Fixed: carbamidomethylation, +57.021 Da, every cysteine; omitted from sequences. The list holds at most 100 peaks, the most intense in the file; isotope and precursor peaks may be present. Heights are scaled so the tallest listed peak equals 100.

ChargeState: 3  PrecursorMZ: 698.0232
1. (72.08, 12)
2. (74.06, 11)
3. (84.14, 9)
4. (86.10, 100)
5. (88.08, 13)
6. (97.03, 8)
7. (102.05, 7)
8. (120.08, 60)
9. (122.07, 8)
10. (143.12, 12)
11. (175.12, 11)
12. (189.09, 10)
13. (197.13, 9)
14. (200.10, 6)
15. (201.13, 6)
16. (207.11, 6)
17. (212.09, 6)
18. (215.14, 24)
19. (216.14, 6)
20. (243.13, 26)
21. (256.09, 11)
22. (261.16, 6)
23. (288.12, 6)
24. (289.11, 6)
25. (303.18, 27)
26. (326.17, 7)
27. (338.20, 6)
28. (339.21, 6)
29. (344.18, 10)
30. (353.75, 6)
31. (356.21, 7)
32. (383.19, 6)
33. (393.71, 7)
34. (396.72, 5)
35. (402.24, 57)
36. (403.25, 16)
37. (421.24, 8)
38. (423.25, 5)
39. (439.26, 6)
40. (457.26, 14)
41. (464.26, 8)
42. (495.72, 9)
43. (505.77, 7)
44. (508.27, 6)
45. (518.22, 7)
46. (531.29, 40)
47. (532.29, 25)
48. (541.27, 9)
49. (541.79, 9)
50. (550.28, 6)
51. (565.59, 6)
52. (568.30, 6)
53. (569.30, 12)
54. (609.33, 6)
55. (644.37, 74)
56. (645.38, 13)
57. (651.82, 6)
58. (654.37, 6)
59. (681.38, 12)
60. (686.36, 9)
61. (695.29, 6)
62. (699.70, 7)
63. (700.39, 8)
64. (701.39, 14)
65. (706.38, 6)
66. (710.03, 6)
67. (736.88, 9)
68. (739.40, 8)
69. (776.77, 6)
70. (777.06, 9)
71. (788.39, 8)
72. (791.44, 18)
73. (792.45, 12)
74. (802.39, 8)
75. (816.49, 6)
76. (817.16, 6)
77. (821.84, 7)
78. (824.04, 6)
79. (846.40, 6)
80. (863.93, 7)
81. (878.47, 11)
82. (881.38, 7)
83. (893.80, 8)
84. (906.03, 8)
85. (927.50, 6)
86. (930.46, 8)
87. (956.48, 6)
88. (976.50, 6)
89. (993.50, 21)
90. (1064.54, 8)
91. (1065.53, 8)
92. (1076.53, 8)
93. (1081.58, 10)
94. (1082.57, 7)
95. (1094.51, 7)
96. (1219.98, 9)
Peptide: ELLTEILDTADSFLEVGAR - 0.99
PTMs: none
Mass error: -12.3 ppm
Bonds covered: 13 of 18
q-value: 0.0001
Taxon: Pseudomonas taiwanensis
Precursor neutral mass: 2091.048 Da
What each peak is: 175.12 y1 +R | 303.18 y3 +GA | 402.24 y4 +V | 531.29 y5 +E | 644.37 y6 +L | 791.44 y7 +F | 878.47 y8 +S | 993.50 y9 +D | 1064.54 y10 +A | 243.13 b2 +EL | 356.21 b3 +L | 457.26 b4 +T | 927.50 b8 | 338.20 b3-H2O | 439.26 b4-H2O | 681.38 b6-H2O | 1081.58 b10-H2O | 102.05 a1 | 215.14 a2 | 261.16 int FL | 288.12 int DTA | 344.18 int LTE | 72.08 immonium V | 74.06 immonium T | 86.10 immonium L/I | 120.08 immonium F | 403.25 y4 13C | 532.29 y5 13C | 645.38 y6 13C | 1065.53 y10 13C | 1082.57 b10-H2O 13C

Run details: The sample was prepared from Pseudomonas taiwanensis. Enzyme used for proteolysis: trypsin. The experiment used 6550 iFunnel Q-TOF LC/MS as its mass spectrometer.